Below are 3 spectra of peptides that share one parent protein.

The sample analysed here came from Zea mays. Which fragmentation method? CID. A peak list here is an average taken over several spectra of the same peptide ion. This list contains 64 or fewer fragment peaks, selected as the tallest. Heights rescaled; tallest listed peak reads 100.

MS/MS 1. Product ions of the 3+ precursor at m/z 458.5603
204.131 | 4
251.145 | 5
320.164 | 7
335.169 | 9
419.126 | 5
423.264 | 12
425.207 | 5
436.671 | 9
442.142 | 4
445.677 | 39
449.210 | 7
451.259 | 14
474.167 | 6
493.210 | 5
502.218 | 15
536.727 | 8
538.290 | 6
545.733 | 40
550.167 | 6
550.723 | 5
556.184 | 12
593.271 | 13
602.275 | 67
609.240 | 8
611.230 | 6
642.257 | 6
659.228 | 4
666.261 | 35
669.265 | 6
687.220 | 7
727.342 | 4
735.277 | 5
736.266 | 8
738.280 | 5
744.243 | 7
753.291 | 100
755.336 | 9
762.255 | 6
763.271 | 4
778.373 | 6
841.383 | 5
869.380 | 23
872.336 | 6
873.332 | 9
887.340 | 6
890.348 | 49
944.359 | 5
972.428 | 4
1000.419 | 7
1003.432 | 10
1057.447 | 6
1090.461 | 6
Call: GILSLHSGC[+57.0215]NMGK (confidence 99%)
Fragment ions:
ion	m/z
y2+	204.13
int. LH	251.15
y3+	335.17
int. SGC[+57.0215]N	419.13
int. SLHS	425.21
y8-H2O++	436.67
int. HSGC[+57.0215]	442.14
y8++	445.68
y4+	449.21
int. LSLH	451.26
y9-H2O++	493.21
y9++	502.22
y10-H2O++	536.73
y10++	545.73
y11-H2O++	593.27
y11++	602.28
y5+	609.24
y6+	666.26
y7-H2O+	735.28
y7-NH3+	736.27
y7+	753.29
y8-H2O+	872.34
y8+	890.35
y9+	1003.43
y10+	1090.46

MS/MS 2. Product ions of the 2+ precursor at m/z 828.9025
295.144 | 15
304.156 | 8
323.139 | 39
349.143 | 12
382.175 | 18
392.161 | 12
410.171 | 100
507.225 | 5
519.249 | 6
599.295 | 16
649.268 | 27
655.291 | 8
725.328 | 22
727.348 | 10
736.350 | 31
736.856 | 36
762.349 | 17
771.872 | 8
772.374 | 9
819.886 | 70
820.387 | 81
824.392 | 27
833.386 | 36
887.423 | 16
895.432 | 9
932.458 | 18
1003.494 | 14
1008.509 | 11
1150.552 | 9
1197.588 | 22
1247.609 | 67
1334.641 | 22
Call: GGAHSPFAVAISEEER (confidence 99%)
Fragment ions:
ion	m/z
a4+	295.14
y2+	304.16
b4+	323.14
a5+	382.18
b5-H2O+	392.16
b5+	410.17
b6+	507.23
y5+	649.27
b8+	725.33
y13-H2O++	727.35
y13++	736.35
y13++ isotope	736.86
y6+	762.35
y14++	771.87
y14++ isotope	772.37
precursor-H2O++	819.89
precursor-NH3++	820.39
b9+	824.39
y7+	833.39
b10+	895.43
y8+	932.46
y9+	1003.49
b11+	1008.51
y10+	1150.55
y11+	1247.61
y12+	1334.64

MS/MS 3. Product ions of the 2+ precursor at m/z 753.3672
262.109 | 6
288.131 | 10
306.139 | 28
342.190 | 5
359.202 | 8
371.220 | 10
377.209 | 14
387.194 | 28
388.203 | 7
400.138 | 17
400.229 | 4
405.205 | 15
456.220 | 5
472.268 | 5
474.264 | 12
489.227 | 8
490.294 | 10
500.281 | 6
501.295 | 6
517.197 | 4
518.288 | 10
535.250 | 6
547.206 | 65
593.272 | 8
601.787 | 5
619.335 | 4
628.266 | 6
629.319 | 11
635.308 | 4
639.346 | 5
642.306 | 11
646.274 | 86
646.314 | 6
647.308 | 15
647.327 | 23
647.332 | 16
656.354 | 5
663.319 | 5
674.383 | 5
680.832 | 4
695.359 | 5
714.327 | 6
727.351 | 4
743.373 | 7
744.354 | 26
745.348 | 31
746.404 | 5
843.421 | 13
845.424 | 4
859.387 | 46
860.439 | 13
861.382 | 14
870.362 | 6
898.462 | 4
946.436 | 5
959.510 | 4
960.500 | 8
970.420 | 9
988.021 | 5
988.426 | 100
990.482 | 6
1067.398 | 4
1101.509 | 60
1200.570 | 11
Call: FGTVLENVVFDEH (confidence 99%)
Fragment ions:
ion	m/z
b3-H2O+	288.13
b3+	306.14
int. GTVL	371.22
a4+	377.21
b4-H2O+	387.19
b4-H2O+ isotope	388.20
y3+	400.14
b4+	405.21
a5+	490.29
b5-H2O+	500.28
b5+	518.29
y4+	547.21
a6+	619.34
y5-H2O+	628.27
b6-H2O+	629.32
y11-H2O++	642.31
y5+	646.27
b6+	647.33
b7-H2O+	743.37
precursor-H2O++	744.35
y6+	745.35
b8-NH3+	843.42
y7+	859.39
b8+	860.44
b9+	959.51
y8-H2O+	970.42
y8+	988.43
y9+	1101.51
y10+	1200.57

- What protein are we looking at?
  Phosphoenolpyruvate carboxykinase (ATP) (Q9SLZ0).

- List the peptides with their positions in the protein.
  GGAHSPFAVAISEEER (63-78), GILSLHSGCNMGK (343-355), FGTVLENVVFDEH (422-434).

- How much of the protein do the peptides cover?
  The coverage comes to 42 of 666 residues, or 6%.